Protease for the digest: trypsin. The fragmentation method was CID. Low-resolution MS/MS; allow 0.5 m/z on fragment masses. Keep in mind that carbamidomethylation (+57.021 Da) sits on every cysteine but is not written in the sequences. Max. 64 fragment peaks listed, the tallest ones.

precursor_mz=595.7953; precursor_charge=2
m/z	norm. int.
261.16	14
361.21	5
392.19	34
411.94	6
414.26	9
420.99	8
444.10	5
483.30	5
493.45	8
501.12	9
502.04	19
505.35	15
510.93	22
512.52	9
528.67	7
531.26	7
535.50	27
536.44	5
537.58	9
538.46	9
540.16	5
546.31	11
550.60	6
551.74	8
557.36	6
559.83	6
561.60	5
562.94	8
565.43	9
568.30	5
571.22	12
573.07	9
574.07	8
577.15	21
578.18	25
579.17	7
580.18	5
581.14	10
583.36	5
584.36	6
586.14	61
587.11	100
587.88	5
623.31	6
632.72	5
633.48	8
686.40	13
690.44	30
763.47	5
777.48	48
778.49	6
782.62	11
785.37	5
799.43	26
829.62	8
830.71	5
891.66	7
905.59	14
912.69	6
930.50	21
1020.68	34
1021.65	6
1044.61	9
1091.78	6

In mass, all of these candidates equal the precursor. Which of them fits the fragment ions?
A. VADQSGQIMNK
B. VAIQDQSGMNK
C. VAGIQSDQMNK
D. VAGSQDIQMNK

(A)

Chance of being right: 99%
Peak annotations: 261.16 -> y2, 392.19 -> y3, 414.26 -> b4, 483.30 -> b5-H2O, 505.35 -> y4, 510.93 -> y9++, 546.31 -> y10++, 587.11 -> p-H2O++, 633.48 -> y5, 686.40 -> b7, 690.44 -> y6, 777.48 -> y7, 778.49 -> y7 13C, 799.43 -> b8, 905.59 -> y8, 930.50 -> b9, 1020.68 -> y9, 1021.65 -> y9 13C, 1044.61 -> b10